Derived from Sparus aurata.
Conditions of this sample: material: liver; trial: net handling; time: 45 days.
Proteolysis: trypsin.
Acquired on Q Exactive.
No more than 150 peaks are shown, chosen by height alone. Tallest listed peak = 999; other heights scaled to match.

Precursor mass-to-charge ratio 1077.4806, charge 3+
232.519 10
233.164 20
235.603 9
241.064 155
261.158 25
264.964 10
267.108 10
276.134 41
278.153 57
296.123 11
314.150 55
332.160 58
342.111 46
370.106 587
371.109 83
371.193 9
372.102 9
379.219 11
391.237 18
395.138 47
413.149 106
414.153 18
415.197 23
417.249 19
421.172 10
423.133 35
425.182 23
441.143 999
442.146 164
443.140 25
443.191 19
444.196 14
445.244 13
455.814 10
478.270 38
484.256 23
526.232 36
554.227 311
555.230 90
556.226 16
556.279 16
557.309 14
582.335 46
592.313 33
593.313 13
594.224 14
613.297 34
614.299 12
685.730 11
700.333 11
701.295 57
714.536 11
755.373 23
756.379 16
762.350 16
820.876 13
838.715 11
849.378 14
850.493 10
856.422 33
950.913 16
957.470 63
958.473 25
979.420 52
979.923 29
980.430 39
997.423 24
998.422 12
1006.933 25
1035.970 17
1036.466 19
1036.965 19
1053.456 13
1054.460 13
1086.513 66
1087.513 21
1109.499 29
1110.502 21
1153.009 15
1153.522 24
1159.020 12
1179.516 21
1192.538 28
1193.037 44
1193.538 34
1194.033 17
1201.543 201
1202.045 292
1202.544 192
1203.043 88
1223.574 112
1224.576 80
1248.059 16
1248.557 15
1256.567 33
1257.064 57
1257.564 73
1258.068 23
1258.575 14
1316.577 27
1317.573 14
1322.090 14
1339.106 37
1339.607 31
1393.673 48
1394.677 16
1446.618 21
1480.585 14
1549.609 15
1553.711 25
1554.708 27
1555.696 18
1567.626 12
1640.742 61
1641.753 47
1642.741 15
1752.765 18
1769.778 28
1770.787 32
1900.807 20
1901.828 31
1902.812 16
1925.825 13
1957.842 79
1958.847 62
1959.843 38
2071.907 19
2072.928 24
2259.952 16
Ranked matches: {"C(pyrocam)PEALFQPSFLGMESC(cam)GIHETTYNSIMK": 0.75, "anything else": 0.25}
Observed mass: 3229.420 Da
Identified fragments:
233.16 → LF-CO internal
241.06 → b2
261.16 → LF internal
267.11 → HE internal
276.13 → FQ internal
278.15 → y2
314.15 → PSF-H2O internal
332.16 → PSF internal
342.11 → a3
370.11 → b3
371.11 → b3 iso1
391.24 → y3
413.15 → a4
414.15 → a4 iso1
423.13 → b4-H2O
441.14 → b4
442.15 → b4 iso1
445.24 → PSFL internal
478.27 → y4
526.23 → a5
554.23 → b5
555.23 → b5 iso1
592.31 → y5
593.31 → y5 iso1
701.30 → b6
755.37 → y6
756.38 → y6 iso1
820.88 → y14++
856.42 → y7
950.91 → y16++
957.47 → y8
958.47 → y8 iso1
979.42 → y17++
979.92 → y17++ iso1
980.43 → y17++ iso2
1035.97 → y18++
1036.47 → y18++ iso1
1036.97 → y18++ iso2
1086.51 → y9
1087.51 → y9 iso1
1109.50 → y19++
1153.01 → y20++
1192.54 → y21-H2O++
1193.04 → y21-H2O++ iso1
1193.54 → y21-H2O++ iso2
1194.03 → y21-H2O++ iso3
1201.54 → y21++
1202.05 → y21++ iso1
1202.54 → y21++ iso2
1203.04 → y21++ iso3
1223.57 → y10
1224.58 → y10 iso1
1256.57 → b11-NH3
1257.06 → y22-NH3++
1257.56 → y22-NH3++ iso1
1258.07 → y22-NH3++ iso2
1258.58 → y22-NH3++ iso3
1339.11 → y23++
1339.61 → y23++ iso1
1393.67 → y12
1394.68 → y12 iso1
1553.71 → y13
1554.71 → y13 iso1
1640.74 → y14
1641.75 → y14 iso1
1752.77 → y15-NH3
1769.78 → y15
1770.79 → y15 iso1
1900.81 → y16
1957.84 → y17
1958.85 → y17 iso1
1959.84 → y17 iso2